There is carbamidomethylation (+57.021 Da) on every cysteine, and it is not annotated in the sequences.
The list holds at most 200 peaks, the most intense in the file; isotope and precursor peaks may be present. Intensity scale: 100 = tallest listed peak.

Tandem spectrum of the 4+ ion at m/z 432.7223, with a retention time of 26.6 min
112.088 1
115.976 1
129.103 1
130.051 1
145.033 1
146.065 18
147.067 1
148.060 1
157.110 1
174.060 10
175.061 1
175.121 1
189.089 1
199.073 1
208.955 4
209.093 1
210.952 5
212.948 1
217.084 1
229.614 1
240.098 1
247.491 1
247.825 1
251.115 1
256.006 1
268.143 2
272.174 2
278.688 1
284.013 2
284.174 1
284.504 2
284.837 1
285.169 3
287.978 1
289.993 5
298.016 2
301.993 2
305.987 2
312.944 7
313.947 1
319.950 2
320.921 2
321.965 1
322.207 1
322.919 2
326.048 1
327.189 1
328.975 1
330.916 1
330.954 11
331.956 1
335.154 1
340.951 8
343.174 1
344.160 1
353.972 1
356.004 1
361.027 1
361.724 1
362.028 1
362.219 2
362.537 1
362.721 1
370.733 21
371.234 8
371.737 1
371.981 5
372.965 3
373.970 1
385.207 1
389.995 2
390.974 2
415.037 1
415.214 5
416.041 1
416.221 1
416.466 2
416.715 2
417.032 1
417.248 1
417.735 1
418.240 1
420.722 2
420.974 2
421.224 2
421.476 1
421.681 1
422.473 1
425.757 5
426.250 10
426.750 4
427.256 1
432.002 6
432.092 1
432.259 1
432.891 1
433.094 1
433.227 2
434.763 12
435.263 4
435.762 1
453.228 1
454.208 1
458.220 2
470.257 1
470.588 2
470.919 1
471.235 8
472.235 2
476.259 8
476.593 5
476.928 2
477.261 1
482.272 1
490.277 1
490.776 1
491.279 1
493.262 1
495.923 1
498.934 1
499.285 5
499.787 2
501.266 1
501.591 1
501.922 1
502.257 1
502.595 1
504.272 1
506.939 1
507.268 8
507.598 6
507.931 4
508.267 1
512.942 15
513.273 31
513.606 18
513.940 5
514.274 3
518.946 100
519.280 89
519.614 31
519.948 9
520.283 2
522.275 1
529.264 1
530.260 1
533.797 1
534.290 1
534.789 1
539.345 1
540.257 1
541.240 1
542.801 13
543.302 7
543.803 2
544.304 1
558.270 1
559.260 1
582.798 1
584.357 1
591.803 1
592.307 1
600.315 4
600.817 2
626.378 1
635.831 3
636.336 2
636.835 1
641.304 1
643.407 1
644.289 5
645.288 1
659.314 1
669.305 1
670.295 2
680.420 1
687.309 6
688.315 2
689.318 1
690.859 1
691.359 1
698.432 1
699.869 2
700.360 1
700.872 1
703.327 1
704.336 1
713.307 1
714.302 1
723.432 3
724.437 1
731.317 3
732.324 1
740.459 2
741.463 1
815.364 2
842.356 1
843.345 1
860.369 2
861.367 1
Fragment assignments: immonium R-NH3 at 112.088 | a1+ at 146.065 | a1+ isotope at 147.067 | y1-H2O+ at 157.110 | b1+ at 174.060 | b1+ isotope at 175.061 | y1+ at 175.121 | int SE-CO at 189.089 | int SE-H2O at 199.073 | int SE at 217.084 | b3++ at 229.614 | y6+++ at 247.491 | y6+++ isotope at 247.825 | y2+ at 272.174 | y4++ at 278.688 | int QR at 285.169 | y5++ at 322.207 | int RAD at 343.174 | y6-H2O++ at 361.724 | y6-NH3++ at 362.219 | y6-NH3++ isotope at 362.721 | y6++ at 370.733 | y6++ isotope at 371.234 | y6++ 2nd isotope at 371.737 | b7-H2O++ at 421.681 | y7-H2O++ at 425.757 | y7-NH3++ at 426.250 | y7-NH3++ isotope at 426.750 | y7++ at 434.763 | y7++ isotope at 435.263 | y7++ 2nd isotope at 435.762 | b3+ at 458.220 | int QRAD at 471.235 | int QRAD isotope at 472.235 | y12+++ at 476.259 | y12+++ isotope at 476.593 | y12+++ 2nd isotope at 476.928 | y12+++ 3rd isotope at 477.261 | y8-H2O++ at 490.277 | y8-H2O++ isotope at 490.776 | y8-H2O++ 2nd isotope at 491.279 | y8++ at 499.285 | y8++ isotope at 499.787 | a4+ at 501.266 | y13+++ at 518.946 | y13+++ isotope at 519.280 | y13+++ 2nd isotope at 519.614 | y13+++ 3rd isotope at 519.948 | b4+ at 529.264 | y9-H2O++ at 533.797 | y9-NH3++ at 534.290 | y9-NH3++ isotope at 534.789 | y4-NH3+ at 539.345 | y9++ at 542.801 | y9++ isotope at 543.302 | y9++ 2nd isotope at 543.803 | y9++ 3rd isotope at 544.304 | y10-NH3++ at 591.803 | y10-NH3++ isotope at 592.307 | y10++ at 600.315 | y10++ isotope at 600.817 | y5-NH3+ at 626.378 | y11++ at 635.831 | y11++ isotope at 636.336 | y11++ 2nd isotope at 636.835 | y5+ at 643.407 | b5+ at 644.289 | b5+ isotope at 645.288 | a6+ at 703.327 | b6-H2O+ at 713.307 | y6-NH3+ at 723.432 | y6-NH3+ isotope at 724.437 | b6+ at 731.317 | b6+ isotope at 732.324 | y6+ at 740.459 | y6+ isotope at 741.463 | b7-H2O+ at 842.356 | b7+ at 860.369 | b7+ isotope at 861.367
Top candidate: [+42.0106]-MQRADSEQPSKRPR, probability 0.99
Modifications: acetylation on the N-terminus
Elemental formula: C69H118N26O24S
Precursor error: +3.9 ppm
Share of listed intensity explained: 64%
Protein's organism: Homo sapiens
Neutral mass: 1726.860 Da
Stretches of unproven order: K11-R12

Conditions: The specimen is from Homo sapiens. Protein cleavage by trypsin. Precursor fragmentation: HCD.